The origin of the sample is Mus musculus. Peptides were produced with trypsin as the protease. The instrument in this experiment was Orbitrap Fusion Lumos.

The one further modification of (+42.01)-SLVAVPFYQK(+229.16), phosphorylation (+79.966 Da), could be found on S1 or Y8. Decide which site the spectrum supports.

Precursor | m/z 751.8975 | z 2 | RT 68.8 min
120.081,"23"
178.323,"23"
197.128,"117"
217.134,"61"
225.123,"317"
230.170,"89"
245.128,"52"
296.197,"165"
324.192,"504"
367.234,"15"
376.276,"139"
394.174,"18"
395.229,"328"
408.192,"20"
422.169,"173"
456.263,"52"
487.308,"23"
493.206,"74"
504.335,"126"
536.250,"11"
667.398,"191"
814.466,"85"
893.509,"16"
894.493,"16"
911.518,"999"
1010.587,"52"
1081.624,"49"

It sits on S1: (+42.01)-S(+79.97)LVAVPFYQK(+229.16). For b(3) at 422.169, y(3) at 667.398 and y(5) at 911.518, S1 gives a match and placement on Y8 gives none.

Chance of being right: 99%
Fragment matches:
imm(F) 120.08
internal VP 197.13
internal PF-CO 217.13
b(2)-H3PO4 225.12
intact tag 230.17
internal PF 245.13
b(3)-H3PO4 324.19
internal VAVP 367.23
y(1) 376.28
a(3) 394.17
b(4)-H3PO4 395.23
internal PFY 408.19
b(3) 422.17
y(5)++ 456.26
y(2)-NH3 487.31
b(4) 493.21
y(2) 504.34
internal PFYQ 536.25
y(3) 667.40
y(4) 814.47
y(5)-NH3 894.49
y(5) 911.52
y(6) 1010.59
y(7) 1081.62